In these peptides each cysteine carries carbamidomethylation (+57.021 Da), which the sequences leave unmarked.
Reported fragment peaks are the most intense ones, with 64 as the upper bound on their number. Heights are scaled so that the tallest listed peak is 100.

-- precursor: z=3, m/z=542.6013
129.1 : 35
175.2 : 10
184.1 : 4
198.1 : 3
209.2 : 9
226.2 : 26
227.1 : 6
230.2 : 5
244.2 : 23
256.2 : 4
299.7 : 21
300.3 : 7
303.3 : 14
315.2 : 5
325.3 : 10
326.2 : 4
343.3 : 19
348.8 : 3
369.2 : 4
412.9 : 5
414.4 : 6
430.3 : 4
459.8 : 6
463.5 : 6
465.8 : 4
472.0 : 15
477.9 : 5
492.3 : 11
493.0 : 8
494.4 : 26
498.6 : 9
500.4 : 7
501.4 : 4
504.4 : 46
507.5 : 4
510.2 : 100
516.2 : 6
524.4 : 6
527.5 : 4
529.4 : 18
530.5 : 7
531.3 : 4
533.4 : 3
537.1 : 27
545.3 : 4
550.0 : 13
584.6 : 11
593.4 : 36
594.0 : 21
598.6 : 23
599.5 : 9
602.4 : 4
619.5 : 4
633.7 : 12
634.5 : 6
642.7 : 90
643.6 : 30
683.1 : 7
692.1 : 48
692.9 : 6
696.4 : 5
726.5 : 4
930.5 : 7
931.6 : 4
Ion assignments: no ion series assigned
Sequence: unknown
Observed mass: 1624.782 Da

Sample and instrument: Organism of origin: Homo sapiens. Experimental condition: material: fresh frozen brain tissue; clinical group: normal brain. Instrument | Orbitrap Fusion Lumos. Low-resolution MS/MS; allow 0.5 m/z on fragment masses.